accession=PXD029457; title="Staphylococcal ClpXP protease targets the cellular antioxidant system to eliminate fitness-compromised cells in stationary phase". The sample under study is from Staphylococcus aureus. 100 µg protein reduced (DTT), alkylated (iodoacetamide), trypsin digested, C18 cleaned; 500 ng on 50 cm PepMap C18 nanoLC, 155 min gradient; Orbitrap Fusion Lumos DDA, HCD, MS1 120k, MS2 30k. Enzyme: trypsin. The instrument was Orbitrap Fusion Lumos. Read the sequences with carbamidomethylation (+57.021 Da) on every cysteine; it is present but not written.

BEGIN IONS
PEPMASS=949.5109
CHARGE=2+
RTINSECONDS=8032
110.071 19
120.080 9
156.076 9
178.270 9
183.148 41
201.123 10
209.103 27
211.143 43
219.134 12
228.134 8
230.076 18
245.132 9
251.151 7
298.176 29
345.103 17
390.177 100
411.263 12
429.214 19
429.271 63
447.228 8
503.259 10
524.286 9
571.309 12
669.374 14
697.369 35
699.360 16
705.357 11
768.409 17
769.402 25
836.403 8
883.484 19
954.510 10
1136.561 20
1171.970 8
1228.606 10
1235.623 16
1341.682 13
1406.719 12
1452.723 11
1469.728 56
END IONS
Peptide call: KDDIVQAITDELGAPLSL
Conf.: 0.90
PTMs: none | Molecular formula: C83H140N20O30 | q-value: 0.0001 | Organism: Staphylococcus aureus | Neutral mass: 1897.007 Da
Assignments: {"219.134": "y2", "429.271": "y4", "571.309": "b5", "699.360": "b6", "883.484": "b8", "1228.606": "b11", "1341.682": "b12", "1469.728": "b14", "201.123": "y2-H2O", "411.263": "y4-H2O", "1452.723": "b14-NH3", "298.176": "internal-PLS"}